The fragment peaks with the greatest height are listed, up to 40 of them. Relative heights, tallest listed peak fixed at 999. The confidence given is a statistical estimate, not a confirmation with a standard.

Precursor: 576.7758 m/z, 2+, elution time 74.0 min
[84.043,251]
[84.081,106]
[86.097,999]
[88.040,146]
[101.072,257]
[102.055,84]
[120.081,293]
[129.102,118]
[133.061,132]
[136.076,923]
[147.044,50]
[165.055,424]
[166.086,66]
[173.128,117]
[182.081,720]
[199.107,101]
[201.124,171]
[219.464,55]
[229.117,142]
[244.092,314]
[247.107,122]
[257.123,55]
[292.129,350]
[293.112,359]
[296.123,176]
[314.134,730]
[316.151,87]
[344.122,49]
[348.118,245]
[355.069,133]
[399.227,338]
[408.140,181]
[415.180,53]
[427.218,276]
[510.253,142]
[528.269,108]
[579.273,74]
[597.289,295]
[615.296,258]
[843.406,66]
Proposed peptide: PTDITSLDQY (confidence 0.99)
Mods: none | Molecular formula: C50H77N11O20 | Monoisotopic mass: 1151.5346 Da | Share of listed intensity explained: 75% | Precursor neutral mass: 1151.537 Da
Ion assignments: 182.08 = y1; 199.11 = b2; 314.13 = b3; 427.22 = b4; 528.27 = b5; 615.30 = b6; 843.41 = b8; 292.13 = y2-H2O; 293.11 = y2-NH3; 408.14 = y3-NH3; 296.12 = b3-H2O; 510.25 = b5-H2O; 597.29 = b6-H2O; 173.13 = internal SL-CO; 201.12 = internal SL; 229.12 = internal DI; 244.09 = internal DQ; 316.15 = internal SLD; 84.04 = imm. Q-NH3; 86.10 = imm. L/I; 88.04 = imm. D; 101.07 = imm. Q; 136.08 = imm. Y

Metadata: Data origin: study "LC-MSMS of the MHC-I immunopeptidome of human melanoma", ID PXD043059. Species of origin: Homo sapiens. Sample details: extract: MHC class I immunoprecipitated peptides. The peptides were not produced by a protease digestion step. Measured on orbitrap.